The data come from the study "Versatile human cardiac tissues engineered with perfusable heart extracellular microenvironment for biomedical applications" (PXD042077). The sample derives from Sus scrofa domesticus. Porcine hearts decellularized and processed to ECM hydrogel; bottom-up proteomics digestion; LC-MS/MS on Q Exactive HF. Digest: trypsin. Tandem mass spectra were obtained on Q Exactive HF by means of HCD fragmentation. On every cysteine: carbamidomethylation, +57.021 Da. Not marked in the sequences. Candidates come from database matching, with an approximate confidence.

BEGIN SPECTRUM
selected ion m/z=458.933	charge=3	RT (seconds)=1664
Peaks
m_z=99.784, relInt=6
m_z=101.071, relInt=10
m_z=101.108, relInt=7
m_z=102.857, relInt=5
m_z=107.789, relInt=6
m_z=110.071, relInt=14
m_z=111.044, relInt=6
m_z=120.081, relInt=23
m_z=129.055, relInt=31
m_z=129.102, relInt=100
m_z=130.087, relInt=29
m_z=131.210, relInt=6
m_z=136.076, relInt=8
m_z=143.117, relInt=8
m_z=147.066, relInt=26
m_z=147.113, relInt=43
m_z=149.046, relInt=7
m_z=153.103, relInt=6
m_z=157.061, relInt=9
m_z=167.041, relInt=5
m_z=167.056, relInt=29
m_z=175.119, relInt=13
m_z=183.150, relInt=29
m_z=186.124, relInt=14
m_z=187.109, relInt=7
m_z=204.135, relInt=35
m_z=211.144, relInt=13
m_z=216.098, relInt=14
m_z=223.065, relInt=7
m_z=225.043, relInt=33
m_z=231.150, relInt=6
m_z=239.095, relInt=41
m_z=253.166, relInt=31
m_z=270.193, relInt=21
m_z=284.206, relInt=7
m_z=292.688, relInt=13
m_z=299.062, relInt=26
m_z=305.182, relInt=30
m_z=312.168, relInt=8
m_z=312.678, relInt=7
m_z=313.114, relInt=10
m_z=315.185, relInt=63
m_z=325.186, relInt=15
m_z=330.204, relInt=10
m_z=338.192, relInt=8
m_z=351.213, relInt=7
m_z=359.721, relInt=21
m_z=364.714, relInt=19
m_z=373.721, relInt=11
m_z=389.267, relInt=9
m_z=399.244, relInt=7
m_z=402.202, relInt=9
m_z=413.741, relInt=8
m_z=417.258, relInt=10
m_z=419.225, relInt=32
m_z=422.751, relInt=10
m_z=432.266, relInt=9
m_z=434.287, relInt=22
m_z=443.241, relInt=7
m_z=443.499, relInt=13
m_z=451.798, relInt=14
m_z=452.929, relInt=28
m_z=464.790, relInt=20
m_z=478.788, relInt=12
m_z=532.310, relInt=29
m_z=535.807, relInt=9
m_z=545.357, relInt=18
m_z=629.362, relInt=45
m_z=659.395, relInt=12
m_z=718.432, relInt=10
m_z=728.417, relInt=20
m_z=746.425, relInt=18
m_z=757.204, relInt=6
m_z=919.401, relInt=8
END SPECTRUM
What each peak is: 129.102 y_1-H2O+ | 315.185 y_6++ | 629.362 y_6+ | 147.113 y_1+ | 204.135 y_2+ | 419.225 y_4+ | 253.166 b_2-NH3+ | 305.182 y_3+ | 130.087 y_1-NH3+ | 183.150 internal-PL-CO | 532.310 y_5+ | 452.929 parent-H2O+++ | 120.081 imm F | 270.193 b_2+ | 728.417 b_7-H2O+ | 364.714 b_7-H2O++ | 545.357 b_4+ | 746.425 b_7+ | 325.186 internal-PLN | 216.098 internal-NT | 186.124 y_2-H2O+ | 211.144 internal-PL | 292.688 b_5-H2O++ | 659.395 b_6+ | 478.788 b_9++ | 373.721 b_7++ | 417.258 b_3+ | 718.432 a_7+ | 330.204 b_6++ | 535.807 b_10++ | 389.267 a_3+ | 402.202 y_4-NH3+ | 101.108 imm K | 187.109 y_2-NH3+
Match: LRFKGGSPLNTGK
Certainty: 0.99
Not ruled out: none
Calculated monoisotopic mass: 1373.7779 Da
Share of listed intensity explained: 61%
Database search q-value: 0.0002
Measured neutral mass: 1373.777 Da
Stretches of unproven order: L1-R2